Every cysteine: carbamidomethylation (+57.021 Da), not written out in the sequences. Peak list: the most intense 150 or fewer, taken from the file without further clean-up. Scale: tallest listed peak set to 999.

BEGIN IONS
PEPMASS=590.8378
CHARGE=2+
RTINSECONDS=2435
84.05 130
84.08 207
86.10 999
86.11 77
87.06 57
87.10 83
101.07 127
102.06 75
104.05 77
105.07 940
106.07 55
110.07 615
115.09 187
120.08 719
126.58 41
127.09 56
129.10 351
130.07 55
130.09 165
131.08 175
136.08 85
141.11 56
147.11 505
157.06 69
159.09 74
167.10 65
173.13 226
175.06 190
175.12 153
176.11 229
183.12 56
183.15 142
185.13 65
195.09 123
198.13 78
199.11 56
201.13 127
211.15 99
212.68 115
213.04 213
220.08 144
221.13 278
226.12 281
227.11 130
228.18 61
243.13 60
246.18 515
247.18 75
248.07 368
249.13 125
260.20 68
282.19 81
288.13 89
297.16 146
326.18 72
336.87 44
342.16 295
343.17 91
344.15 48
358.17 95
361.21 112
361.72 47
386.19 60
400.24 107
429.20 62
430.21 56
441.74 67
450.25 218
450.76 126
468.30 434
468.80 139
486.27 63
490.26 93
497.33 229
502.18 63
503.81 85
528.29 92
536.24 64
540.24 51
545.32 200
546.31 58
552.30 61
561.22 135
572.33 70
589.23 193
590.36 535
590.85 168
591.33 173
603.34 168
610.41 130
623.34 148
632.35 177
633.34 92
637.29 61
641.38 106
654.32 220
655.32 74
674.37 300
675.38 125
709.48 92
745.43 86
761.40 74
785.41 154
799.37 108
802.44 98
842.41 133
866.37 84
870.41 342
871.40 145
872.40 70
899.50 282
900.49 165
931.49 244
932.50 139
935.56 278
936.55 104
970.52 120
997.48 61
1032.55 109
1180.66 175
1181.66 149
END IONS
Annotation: y1 at 147.11, y2 at 246.18, y3 at 361.21, y4 at 490.26, y5 at 603.34, y6 at 674.37, y7 at 802.44, y8 at 899.50, y8++ at 450.25, y9 at 970.52, b2 at 211.15, b3 at 282.19, y1-H2O at 129.10, y1-NH3 at 130.09, y7-NH3 at 785.41, y8-NH3++ at 441.74, a2 at 183.15, internal APQ at 297.16, internal ALED at 429.20, internal PQALED at 654.32, E-H2O immonium at 84.05, K-NH3 immonium at 84.08, L/I immonium at 86.10, Q immonium at 101.07, E immonium at 102.06, L/I immonium isotope at 87.10, y2 isotope at 247.18, internal PQALED isotope at 655.32
Assignment: PLAPQALEDVK
Reliability: firm, 99%
PTMs: none
Share of listed intensity explained: 29%
Cleavages seen: 9 of 10
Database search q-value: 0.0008
Termini: one end was not made by the enzyme
Order taken from the database: P1-L2

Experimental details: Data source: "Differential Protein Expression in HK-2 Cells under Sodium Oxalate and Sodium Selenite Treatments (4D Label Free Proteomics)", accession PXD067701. Species: Homo sapiens. Sample conditions: strain: HK-2; material: cells. Proteins were digested with trypsin. The measurements used Q Exactive as the mass spectrometer and HCD for fragmentation.